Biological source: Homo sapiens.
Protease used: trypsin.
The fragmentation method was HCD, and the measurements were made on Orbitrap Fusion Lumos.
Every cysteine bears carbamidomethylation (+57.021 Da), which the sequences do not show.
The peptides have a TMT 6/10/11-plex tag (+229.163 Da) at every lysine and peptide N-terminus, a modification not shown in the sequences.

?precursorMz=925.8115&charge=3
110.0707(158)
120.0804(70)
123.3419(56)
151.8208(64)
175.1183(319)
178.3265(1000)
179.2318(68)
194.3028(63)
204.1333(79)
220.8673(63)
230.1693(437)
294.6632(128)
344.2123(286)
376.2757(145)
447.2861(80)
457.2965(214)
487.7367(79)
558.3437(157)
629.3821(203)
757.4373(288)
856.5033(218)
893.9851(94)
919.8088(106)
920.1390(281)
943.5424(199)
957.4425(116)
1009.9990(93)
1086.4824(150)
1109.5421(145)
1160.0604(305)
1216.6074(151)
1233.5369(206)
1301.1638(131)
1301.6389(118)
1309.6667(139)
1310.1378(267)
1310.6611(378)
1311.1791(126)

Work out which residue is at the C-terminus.
Arginine [R].

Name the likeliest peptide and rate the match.
NITAQVSIQNNLFEEQERQER (confidence 99%)

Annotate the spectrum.
120.0804 immonium F
175.1183 y1
230.1693 tag ion
294.6632 y4++
344.2123 b1
457.2965 b2
487.7367 y7++
558.3437 b3
629.3821 b4
757.4373 b5
856.5033 b6
919.8088 p-H2O+++
920.1390 p-NH3+++
943.5424 b7
957.4425 y7-NH3
1009.9990 y16++
1086.4824 y8-NH3
1109.5421 y18++
1160.0604 y19++
1216.6074 y20++
1233.5369 y9-NH3
1301.1638 b20++

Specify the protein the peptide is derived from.
TRAF-type zinc finger domain-containing protein 1 (TRAFD1, O14545), residues 203 to 223.

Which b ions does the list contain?
b1, b2, b3, b4, b5, b6, b7 and b20.

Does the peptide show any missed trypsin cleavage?
Number missed: 1, directly after R18.

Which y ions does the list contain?
y1, y4, y7, y16, y18, y19 and y20.